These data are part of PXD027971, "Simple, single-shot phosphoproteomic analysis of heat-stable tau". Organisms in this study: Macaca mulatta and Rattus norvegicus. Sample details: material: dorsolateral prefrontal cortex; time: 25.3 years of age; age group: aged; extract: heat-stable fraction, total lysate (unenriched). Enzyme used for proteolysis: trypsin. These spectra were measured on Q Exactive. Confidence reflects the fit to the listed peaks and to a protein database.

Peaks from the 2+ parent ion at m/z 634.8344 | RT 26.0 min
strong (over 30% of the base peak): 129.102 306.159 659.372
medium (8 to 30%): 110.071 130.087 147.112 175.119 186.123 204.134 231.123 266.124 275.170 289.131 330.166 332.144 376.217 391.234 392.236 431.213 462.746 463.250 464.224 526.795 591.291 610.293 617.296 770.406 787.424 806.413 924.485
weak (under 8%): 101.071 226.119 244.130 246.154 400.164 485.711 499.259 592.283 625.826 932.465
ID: TDKHQPVSTAGK
How sure: confident
Molecular formula: C53H89N17O19 | Monoisotopic mass: 1267.6521 Da | Matched intensity: 71% | Backbone bonds with an ion: 9 of 11 | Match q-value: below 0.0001 | Neutral mass: 1267.654 Da
Interpreted peaks:
- imm(Q), 101.071
- imm(H), 110.071
- y1-H2O, 129.102
- y1-NH3, 130.087
- y1, 147.112
- y2-H2O, 186.123
- y2, 204.134
- internal QP, 226.119
- internal DK, 244.130
- internal HQ, 266.124
- y3, 275.170
- y4, 376.217
- y9^2, 462.746
- y5, 463.250
- b4-H2O, 464.224
- y10^2, 526.795
- b5-H2O, 592.283
- b5, 610.293
- precursor-H2O^2, 625.826
- y7, 659.372
- y8-NH3, 770.406
- y8, 787.424
- b7, 806.413
- y9, 924.485